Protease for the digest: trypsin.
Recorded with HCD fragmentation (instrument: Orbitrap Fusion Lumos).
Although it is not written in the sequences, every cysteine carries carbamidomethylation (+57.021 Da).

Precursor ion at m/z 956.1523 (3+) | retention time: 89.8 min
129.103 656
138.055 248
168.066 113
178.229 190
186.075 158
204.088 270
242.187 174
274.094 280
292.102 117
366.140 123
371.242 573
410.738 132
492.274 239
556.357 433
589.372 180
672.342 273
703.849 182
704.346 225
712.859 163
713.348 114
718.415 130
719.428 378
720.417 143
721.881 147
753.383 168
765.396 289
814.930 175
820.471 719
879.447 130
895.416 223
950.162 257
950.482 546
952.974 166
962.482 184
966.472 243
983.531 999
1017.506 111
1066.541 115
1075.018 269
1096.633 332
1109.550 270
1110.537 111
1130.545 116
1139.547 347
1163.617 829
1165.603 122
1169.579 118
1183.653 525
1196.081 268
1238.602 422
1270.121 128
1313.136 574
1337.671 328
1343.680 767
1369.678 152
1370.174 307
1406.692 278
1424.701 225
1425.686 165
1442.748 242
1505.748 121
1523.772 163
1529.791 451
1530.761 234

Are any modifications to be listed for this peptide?
No, nothing to report.

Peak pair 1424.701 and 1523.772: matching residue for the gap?
The residue matching the gap of 99.071 is valine (V), residue mass 99.068.

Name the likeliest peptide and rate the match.
KISFLEDEFEVSVCSLYTYGKPVR 0.99

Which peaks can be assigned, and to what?
242.187 -> b2+ | 371.242 -> y3+ | 410.738 -> y7++ | 492.274 -> y8++ | 556.357 -> y5+ | 589.372 -> b5+ | 672.342 -> y11++ | 703.849 -> b12-H2O++ | 704.346 -> b12-NH3++ | 712.859 -> b12++ | 718.415 -> b6+ | 719.428 -> y6+ | 721.881 -> y12++ | 753.383 -> b13-H2O++ | 765.396 -> y13++ | 814.930 -> y14++ | 820.471 -> y7+ | 879.447 -> y15++ | 950.162 -> precursor-H2O+++ | 950.482 -> precursor-NH3+++ | 952.974 -> y16++ | 962.482 -> b8+ | 983.531 -> y8+ | 1017.506 -> y17++ | 1075.018 -> y18++ | 1096.633 -> y9+ | 1109.550 -> b9+ | 1130.545 -> y19-H2O++ | 1139.547 -> y19++ | 1183.653 -> y10+ | 1196.081 -> y20++ | 1238.602 -> b10+ | 1313.136 -> y22++ | 1337.671 -> b11+ | 1343.680 -> y11+ | 1369.678 -> y23++ | 1370.174 -> y23++ 13C | 1406.692 -> b12-H2O+ | 1424.701 -> b12+ | 1442.748 -> y12+ | 1505.748 -> b13-H2O+ | 1523.772 -> b13+ | 1529.791 -> y13+